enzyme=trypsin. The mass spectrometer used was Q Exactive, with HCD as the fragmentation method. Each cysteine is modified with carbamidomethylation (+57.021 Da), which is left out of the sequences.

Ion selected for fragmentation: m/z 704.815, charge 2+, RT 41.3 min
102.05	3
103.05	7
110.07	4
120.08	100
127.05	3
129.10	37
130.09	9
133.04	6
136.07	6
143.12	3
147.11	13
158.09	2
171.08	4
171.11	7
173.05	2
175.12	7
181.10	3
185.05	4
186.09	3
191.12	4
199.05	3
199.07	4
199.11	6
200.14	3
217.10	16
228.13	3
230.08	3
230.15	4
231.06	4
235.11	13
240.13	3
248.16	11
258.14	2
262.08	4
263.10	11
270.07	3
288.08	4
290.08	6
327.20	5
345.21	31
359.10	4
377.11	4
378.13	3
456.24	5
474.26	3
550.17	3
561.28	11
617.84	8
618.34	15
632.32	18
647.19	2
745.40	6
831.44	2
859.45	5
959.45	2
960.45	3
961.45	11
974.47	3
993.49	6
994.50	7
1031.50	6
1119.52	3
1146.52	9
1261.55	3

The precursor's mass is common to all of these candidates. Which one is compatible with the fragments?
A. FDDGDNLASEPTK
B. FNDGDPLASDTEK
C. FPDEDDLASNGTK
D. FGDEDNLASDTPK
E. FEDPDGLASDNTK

A
Matches among the b and y ions: 15 for A, 2 for B, 3 for C, 4 for D and 3 for E.

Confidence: 99%
Identified fragments: 102.05 -> imm E | 120.08 -> imm F | 129.10 -> y1-H2O | 130.09 -> y1-NH3 | 147.11 -> y1 | 171.11 -> int. PT-CO | 173.05 -> int. DG | 181.10 -> int. PT-H2O | 199.11 -> int. PT | 200.14 -> int. NL-CO | 228.13 -> int. NL | 230.08 -> int. DN | 230.15 -> y2-H2O | 231.06 -> int. DD | 235.11 -> a2 | 248.16 -> y2 | 263.10 -> b2 | 288.08 -> int. DDG | 327.20 -> y3-H2O | 345.21 -> y3 | 378.13 -> b3 | 456.24 -> y4-H2O | 474.26 -> y4 | 550.17 -> b5 | 561.28 -> y5 | 632.32 -> y6 | 647.19 -> b6-NH3 | 745.40 -> y7 | 859.45 -> y8 | 974.47 -> y9 | 1031.50 -> y10 | 1146.52 -> y11 | 1261.55 -> y12